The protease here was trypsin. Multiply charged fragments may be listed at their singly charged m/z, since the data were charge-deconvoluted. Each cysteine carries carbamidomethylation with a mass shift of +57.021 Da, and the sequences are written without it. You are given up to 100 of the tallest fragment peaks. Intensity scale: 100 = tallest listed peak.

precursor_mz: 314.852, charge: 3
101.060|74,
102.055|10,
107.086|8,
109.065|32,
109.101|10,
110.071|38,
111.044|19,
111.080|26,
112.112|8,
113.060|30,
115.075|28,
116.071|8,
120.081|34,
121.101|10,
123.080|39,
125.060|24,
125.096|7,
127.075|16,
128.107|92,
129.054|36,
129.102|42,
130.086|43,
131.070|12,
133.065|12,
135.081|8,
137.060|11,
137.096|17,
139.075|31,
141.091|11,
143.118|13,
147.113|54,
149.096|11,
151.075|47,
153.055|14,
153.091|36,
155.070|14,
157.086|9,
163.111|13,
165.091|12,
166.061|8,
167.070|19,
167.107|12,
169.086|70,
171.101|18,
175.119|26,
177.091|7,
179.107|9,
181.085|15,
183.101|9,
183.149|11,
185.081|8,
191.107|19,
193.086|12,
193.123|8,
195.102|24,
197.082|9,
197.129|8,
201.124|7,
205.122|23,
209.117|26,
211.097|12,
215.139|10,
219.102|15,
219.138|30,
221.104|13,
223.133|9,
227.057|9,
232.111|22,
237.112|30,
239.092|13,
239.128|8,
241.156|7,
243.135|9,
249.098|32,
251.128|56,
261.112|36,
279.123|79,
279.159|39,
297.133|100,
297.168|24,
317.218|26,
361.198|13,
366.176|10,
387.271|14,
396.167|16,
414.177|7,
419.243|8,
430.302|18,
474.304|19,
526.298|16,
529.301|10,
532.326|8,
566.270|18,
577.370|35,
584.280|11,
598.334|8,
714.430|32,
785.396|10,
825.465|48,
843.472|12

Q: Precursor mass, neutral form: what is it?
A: It is 941.534 Da, since (m/z − 1.00728) × 3 gives that value.

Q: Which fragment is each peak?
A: 102.055 (imm(E)); 110.071 (imm(H)); 120.081 (imm(F)); 129.102 (y1-H2O); 130.086 (y1-NH3); 147.113 (y1); 201.124 (a2); 317.218 (y3); 366.176 (b3); 430.302 (y4); 577.370 (y5); 714.430 (y6); 825.465 (y7-H2O); 843.472 (y7)

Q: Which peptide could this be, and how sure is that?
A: VEHFLGIK
ID confidence: 0.99

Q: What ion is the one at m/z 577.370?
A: At m/z 577.370 the ion is y5, which denotes the last 5 residues (FLGIK), charge 1+.